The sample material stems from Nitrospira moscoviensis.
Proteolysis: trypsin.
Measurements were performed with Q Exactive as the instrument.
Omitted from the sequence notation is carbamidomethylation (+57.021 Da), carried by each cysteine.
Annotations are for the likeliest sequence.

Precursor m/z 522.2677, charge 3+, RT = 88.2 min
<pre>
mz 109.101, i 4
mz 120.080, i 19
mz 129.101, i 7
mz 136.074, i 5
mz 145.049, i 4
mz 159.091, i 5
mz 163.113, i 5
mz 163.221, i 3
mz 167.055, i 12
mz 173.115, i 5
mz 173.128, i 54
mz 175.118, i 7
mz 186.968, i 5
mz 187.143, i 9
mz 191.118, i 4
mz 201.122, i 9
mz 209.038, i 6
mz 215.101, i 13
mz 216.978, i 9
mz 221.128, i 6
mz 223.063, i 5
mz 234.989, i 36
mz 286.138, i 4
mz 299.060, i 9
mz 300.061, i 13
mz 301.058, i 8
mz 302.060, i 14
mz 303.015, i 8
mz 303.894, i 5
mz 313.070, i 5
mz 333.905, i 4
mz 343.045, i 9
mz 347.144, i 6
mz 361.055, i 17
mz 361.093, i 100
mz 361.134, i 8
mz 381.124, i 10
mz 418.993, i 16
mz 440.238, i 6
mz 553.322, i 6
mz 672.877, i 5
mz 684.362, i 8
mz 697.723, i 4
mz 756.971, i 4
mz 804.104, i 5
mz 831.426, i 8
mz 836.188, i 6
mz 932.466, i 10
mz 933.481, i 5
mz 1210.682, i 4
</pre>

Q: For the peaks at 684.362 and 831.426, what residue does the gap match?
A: The two peaks differ by 147.064; this matches phenylalanine (F), residue mass 147.068.

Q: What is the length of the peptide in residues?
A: 13 residues long.

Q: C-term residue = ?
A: Arginine, written R.

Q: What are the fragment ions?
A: 175.118 is y1 +R | 440.238 is y3 +QH | 553.322 is y4 +L | 684.362 is y5 +M | 831.426 is y6 +F | 932.466 is y7 +T | 201.122 is b2 +TV | 173.128 is a2 | 286.138 is internal-VDA | 120.080 is imm(F)

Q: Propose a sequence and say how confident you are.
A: TVVDAFTFMLQHR (prob. 0.99)

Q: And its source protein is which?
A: Uncharacterized protein (NITMOv2_1483, A0A0K2GAF0), residues 111 to 123.